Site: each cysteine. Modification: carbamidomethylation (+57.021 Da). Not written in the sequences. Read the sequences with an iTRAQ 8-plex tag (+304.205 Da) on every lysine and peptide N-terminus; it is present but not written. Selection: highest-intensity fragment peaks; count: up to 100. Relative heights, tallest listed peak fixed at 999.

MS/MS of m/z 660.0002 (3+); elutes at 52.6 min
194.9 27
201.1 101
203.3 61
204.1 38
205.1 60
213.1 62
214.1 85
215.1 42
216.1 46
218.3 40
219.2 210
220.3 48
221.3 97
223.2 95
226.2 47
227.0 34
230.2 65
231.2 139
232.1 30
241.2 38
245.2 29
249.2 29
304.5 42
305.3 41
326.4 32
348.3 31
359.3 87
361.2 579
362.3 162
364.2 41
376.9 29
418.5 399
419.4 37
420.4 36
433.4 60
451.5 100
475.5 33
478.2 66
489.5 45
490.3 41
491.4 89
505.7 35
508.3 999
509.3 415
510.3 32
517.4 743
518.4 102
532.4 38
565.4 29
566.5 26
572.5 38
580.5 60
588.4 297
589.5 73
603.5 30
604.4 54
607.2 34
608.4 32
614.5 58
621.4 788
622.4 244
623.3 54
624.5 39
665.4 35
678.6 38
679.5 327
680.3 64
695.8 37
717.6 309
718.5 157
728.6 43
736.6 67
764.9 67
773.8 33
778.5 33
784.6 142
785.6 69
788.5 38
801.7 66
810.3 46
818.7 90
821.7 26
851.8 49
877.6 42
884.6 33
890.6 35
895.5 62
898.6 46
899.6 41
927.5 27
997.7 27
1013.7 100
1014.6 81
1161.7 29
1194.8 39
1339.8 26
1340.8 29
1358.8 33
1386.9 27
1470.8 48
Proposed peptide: IVAETM[+15.9949]DNYLFGER, probability 0.99
Molecular formula: C80[13C]7H136N21[15N]O28S | Error: -1.6 ppm | Bonds covered: 11 of 13 | Protein match: MKI67 FHA domain-interacting nucleolar phosphoprotein (Nifk, Q5RJM0) | Position in protein: 100-113 | Precursor neutral mass: 1976.979 Da | Stretches of unproven order: G12-R14
Matched peaks: 508.3 = y4+ | 621.4 = y5+ | 517.4 = b2+ | 361.2 = y3+ | 509.3 = y4+ isotope | 418.5 = b1+ | 679.5 = b9++ | 717.6 = b4+ | 588.4 = b3+ | 622.4 = y5+ isotope | 362.3 = y3+ isotope | 718.5 = b4+ isotope | 784.6 = y6+ | 518.4 = b2+ isotope | 1013.7 = y8+ | 818.7 = b5+ | 491.4 = y4-NH3+ | 359.3 = b4++ | 1014.6 = y8+ isotope | 589.5 = b3+ isotope | 785.6 = y6+ isotope | 1470.8 = b10+ | 898.6 = y7+ | 489.5 = a2+ | 1194.8 = b8+ | 419.4 = b1+ isotope | 603.5 = y5-H2O+

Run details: The sample derives from Rattus rattus. Sample details: material: INS-1E insulinoma cells; strain: INS-1E. The sample was digested using trypsin. Mass spectrometer LTQ Orbitrap Velos, fragmentation CID. The fragment scans are low resolution (about ±0.5 m/z).